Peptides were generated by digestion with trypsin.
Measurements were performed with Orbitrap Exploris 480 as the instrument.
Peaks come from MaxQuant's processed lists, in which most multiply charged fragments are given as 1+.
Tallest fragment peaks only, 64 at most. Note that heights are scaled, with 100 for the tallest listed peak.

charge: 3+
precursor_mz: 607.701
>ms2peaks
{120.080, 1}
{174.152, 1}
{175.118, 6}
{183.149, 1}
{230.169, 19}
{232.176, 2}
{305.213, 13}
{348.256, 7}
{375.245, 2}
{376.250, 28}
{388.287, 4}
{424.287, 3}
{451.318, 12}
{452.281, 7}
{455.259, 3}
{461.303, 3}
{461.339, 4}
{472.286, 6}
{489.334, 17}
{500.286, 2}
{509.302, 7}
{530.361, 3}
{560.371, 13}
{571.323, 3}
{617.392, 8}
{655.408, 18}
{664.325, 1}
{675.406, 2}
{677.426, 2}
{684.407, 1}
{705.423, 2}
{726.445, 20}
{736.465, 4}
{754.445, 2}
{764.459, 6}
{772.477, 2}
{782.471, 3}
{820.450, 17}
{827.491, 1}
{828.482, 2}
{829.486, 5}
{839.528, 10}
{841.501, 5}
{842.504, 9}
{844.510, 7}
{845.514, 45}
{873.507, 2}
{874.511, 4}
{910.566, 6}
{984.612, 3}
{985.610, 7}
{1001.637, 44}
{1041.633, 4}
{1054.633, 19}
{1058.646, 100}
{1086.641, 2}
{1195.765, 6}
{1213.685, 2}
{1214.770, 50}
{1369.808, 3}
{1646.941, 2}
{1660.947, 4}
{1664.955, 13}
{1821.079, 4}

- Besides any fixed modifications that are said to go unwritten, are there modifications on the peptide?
  Yes. The peptide carries the following: a TMTpro tag on the N-terminus and a TMTpro tag on K7.

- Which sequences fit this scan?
  [TMTpro]-FGPVDPK[TMTpro]PLSR, probability 0.99

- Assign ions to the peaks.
  120.080 is F immonium; 175.118 is y1; 305.213 is intact tag; 424.287 is a1; 452.281 is b1; 455.259 is y4-NH3; 472.286 is y4; 509.302 is b2; 675.406 is b7^2+; 677.426 is a4; 705.423 is b4; 820.450 is b5; 984.612 is y6-NH3; 1001.637 is y6; 1369.808 is y10; 1821.079 is prec

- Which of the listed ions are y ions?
  y1, y4, y6 and y10.

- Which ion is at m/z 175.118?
  The signal at m/z 175.118 is annotated y1: the last residue (R), charge 1+.

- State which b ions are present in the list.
  b1, b2, b4, b5 and b7.

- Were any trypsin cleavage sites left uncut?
  None present.